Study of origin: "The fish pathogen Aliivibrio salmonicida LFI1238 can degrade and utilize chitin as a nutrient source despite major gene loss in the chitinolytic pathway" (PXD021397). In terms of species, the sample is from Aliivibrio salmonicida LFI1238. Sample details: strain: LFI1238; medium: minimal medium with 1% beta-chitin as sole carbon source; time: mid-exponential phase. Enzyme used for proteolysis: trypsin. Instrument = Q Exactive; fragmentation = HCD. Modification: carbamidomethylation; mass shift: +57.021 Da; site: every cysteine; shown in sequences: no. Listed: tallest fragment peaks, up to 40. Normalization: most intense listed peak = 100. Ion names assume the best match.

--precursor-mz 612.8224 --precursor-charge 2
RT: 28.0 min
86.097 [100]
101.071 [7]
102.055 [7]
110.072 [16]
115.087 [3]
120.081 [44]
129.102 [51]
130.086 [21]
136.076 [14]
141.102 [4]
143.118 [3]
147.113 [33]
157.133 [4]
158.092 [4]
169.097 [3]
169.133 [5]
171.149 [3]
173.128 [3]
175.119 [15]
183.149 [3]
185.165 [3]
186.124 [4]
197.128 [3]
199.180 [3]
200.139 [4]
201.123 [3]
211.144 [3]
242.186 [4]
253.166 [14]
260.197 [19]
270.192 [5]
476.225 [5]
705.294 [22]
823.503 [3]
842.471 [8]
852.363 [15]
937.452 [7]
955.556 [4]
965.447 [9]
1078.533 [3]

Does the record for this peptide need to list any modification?
No modification to report.

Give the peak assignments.
86.097 (L/I immonium), 120.081 (F immonium), 129.102 (y1-H2O), 130.086 (y1-NH3), 147.113 (y1), 242.186 (y2-H2O), 260.197 (y2), 476.225 (b4), 705.294 (b6), 852.363 (b7), 937.452 (a8), 965.447 (b8), 1078.533 (b9)

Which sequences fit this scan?
RFGDNDFILK (near certain)

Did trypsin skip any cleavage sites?
Missed cleavage count: 1; located after R1.

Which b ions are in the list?
b4, b6, b7, b8 and b9.

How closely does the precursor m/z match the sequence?
The m/z should be 612.8222 in theory, so the error is +0.3 ppm.